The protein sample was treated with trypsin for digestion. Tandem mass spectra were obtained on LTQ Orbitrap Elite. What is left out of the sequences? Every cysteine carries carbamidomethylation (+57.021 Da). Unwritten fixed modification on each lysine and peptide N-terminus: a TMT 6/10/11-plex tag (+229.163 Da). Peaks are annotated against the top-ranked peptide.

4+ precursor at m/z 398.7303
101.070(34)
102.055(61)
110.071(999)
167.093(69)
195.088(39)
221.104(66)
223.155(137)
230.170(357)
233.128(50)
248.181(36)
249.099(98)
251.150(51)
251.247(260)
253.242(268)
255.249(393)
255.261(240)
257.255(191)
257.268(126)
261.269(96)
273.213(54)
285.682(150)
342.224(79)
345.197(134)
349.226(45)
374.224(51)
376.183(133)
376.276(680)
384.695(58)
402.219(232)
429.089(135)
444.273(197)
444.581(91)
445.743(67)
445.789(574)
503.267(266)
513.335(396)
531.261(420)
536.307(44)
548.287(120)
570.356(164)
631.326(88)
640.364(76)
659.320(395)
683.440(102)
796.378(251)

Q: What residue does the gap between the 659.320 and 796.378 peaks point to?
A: Between the peaks lies a gap of 137.058, matching histidine (H), for which the residue mass is 137.059.

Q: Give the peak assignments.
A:
mz,ion
376.276,y1 +K
513.335,y2 +H
570.356,y3 +G
285.682,y3^2
683.440,y4 +L
342.224,y4^2
345.197,b1 +D
402.219,b2 +G
531.261,b3 +E
659.320,b4 +Q
796.378,b5 +H
374.224,a2
503.267,a3
631.326,a4
167.093,int. GH-CO
195.088,int. GH
223.155,int. HI-CO
251.150,int. HI
101.070,imm. Q
102.055,imm. E
110.071,imm. H
230.170,tag ion

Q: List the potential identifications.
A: DGEQHILGHK (prob. 0.99)

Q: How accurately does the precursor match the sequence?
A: Calculation gives m/z 398.7294, hence an error of +2.3 ppm.

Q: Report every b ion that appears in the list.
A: b1, b2, b3, b4 and b5.

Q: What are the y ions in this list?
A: y1, y2, y3 and y4.